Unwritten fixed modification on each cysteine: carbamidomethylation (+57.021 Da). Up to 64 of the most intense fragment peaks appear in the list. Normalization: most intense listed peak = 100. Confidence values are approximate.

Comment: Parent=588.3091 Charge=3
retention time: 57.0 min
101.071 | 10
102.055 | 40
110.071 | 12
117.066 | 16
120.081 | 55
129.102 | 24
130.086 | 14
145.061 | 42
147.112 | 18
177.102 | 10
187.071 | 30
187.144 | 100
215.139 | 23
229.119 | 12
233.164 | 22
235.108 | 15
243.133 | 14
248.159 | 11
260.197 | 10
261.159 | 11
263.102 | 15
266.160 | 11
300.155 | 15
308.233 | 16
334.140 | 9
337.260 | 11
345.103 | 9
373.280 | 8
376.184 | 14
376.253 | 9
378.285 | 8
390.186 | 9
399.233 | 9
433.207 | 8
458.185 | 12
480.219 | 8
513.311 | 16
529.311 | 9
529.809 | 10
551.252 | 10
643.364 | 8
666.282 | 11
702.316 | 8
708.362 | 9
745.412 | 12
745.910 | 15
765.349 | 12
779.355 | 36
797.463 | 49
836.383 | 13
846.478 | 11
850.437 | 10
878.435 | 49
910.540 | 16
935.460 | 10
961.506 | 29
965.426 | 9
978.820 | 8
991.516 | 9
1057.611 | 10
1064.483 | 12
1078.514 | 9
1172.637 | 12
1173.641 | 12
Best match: SGEGFIDFIGQVHKTK, near certain, 99%
Elemental formula: C80H123N21O24 | Monoisotopic mass: 1761.9050 Da | Backbone bonds with an ion: 11 of 15 | Precursor neutral mass: 1761.905 Da | Order not shown by the fragments: S1-G2, G4-F5, G10-V12
Peaks accounted for: 101.071 -> imm. Q | 102.055 -> imm. E | 110.071 -> imm. H | 117.066 -> a2 | 120.081 -> imm. F | 129.102 -> y1-H2O | 130.086 -> y1-NH3 | 145.061 -> b2 | 147.112 -> y1 | 248.159 -> y2 | 334.140 -> internal-EGF | 376.184 -> internal-FID | 376.253 -> y3 | 399.233 -> y7^2+ | 433.207 -> internal-GFID | 513.311 -> y4 | 529.311 -> y9^2+ | 529.809 -> y9^2+ iso1 | 643.364 -> y11^2+ | 745.412 -> y13^2+ | 745.910 -> y13^2+ iso1 | 797.463 -> y7 | 910.540 -> y8 | 1057.611 -> y9 | 1172.637 -> y10 | 1173.641 -> y10 iso1

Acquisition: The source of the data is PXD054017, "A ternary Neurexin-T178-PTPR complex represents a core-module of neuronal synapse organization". The study covers Mus musculus and Rattus norvegicus. Brain or neuron membrane fractions solubilized in CL-91, affinity-purified, run briefly on SDS-PAGE, lanes cut in two sections, in-gel trypsin digest; nanoLC C18, acetic acid/acetonitrile gradient, Orbitrap Elite (CID top10) or Q Exactive HF-X (HCD top25), positive mode. Peptides were generated by digestion with trypsin.